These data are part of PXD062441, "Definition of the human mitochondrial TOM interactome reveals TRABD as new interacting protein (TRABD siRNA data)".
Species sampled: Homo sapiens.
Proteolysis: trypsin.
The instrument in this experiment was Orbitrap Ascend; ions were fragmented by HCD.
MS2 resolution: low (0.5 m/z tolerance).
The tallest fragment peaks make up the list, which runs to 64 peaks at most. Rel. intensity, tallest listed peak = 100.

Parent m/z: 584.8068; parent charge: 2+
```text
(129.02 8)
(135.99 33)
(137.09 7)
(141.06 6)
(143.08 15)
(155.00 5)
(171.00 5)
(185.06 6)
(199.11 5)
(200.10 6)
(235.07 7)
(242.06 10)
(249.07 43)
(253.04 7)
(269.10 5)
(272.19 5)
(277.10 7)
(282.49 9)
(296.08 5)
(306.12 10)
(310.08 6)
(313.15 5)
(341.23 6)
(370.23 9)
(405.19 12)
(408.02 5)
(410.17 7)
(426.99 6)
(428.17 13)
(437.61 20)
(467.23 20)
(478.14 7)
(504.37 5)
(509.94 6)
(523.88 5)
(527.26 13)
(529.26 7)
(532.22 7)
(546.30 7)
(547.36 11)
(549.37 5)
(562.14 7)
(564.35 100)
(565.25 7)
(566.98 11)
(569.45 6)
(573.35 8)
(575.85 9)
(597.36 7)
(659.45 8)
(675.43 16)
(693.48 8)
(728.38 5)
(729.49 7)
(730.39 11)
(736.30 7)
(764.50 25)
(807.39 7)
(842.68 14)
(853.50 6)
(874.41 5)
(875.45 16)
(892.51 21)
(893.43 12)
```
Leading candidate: YIQAEPPTNK[Label:13C(6)15N(2)]
Probability correct: 99%
Modified residues: a heavy SILAC label on K10
Monoisotopic mass: 1167.6015 Da
Matched intensity: 47%
Source protein: SWI/SNF complex subunit SMARCC2 (SMARCC2, Q8TAQ2)
Neutral mass: 1167.599 Da
Residues the ladder does not order: Y1-I2, N9-K10
Interpreted peaks: 269.10 y2, 370.23 y3, 467.23 y4, 564.35 y5, 693.48 y6, 764.50 y7, 892.51 y8, 277.10 b2, 405.19 b3, 546.30 y5-H2O, 547.36 y5-NH3, 675.43 y6-H2O, 874.41 y8-H2O, 875.45 y8-NH3, 249.07 a2, 575.85 prec-H2O++, 565.25 y5 M+1, 893.43 y8 M+1